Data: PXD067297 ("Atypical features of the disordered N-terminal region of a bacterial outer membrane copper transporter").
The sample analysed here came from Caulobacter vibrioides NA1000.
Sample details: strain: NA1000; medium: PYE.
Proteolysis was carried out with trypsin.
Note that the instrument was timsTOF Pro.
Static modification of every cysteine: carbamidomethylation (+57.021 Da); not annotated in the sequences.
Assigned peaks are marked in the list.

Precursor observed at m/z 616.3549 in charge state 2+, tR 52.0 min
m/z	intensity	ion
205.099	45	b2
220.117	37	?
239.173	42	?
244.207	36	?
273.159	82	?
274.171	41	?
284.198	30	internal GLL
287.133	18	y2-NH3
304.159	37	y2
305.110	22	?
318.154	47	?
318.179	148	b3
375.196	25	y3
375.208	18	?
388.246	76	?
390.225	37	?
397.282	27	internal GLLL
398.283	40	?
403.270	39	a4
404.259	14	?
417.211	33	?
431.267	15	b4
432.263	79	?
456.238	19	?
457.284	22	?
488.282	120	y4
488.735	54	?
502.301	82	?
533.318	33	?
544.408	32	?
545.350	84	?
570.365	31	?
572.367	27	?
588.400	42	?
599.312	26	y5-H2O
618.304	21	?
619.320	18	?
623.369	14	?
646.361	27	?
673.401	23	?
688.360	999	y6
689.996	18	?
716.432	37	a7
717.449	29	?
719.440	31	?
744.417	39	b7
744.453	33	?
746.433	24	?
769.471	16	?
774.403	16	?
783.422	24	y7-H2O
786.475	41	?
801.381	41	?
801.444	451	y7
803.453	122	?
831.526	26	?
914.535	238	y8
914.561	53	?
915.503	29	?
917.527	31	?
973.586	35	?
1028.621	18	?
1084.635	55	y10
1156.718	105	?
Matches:
#1 FGLLLAEIAER 99%
Modified residues: none; Chemical formula: C57H94N14O16; Matched intensity: 57%; Cleavages seen: 8 of 10; Protein match: Serine-pyruvate aminotransferase (CCNA_02687, A0A0H3CB84); Residues: 117-127; Organism: Caulobacter vibrioides